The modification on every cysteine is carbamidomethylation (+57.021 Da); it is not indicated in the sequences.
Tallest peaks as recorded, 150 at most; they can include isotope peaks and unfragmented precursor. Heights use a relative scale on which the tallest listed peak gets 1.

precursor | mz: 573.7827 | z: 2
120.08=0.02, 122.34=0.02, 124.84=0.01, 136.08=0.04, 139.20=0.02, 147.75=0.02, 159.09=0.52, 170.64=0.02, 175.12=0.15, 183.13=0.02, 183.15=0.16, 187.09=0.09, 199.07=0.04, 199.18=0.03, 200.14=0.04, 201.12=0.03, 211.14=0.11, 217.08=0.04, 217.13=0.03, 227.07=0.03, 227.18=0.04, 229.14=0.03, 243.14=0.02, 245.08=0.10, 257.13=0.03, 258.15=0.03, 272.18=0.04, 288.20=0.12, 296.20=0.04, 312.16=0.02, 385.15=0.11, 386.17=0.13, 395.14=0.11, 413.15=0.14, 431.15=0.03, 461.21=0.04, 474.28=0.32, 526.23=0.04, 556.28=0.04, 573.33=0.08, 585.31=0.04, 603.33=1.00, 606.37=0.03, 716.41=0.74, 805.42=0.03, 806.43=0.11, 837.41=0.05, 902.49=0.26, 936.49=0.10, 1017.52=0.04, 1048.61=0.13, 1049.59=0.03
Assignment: EDWIEWLR - 99%
Chemical formula: C54H75N13O15
Precursor mass error: +0.3 ppm
Bond coverage: 7 of 7
Protein: Serine/threonine-protein kinase TOR (LOC113507623, A0A7E5WZH8)
Residues: 1223-1230
Taxon: Trichoplusia ni
Interpreted peaks:
immonium W 159.09
y1 175.12
a2 217.08
b2-H2O 227.07
int. IE 243.14
b2 245.08
y2 288.20
b3-H2O 413.15
b3 431.15
y3 474.28
b4-H2O 526.23
y4-H2O 585.31
y4 603.33
y5 716.41
y6 902.49
y7 1017.52

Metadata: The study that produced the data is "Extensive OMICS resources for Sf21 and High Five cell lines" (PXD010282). The study's record names Spodoptera frugiperda and Trichoplusia ni. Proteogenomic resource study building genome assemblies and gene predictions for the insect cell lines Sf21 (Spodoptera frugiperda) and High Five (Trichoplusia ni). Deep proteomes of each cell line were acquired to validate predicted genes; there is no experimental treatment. Sample conditions: strain: High Five; material: cells; extract: tryptic peptides, high pH reversed-phase prefractionated; method: MaxQuant Andromeda peak list, HCD FTMS. The proteins were cleaved with trypsin. Multiply charged fragments may be listed at their singly charged m/z, since the data were charge-deconvoluted.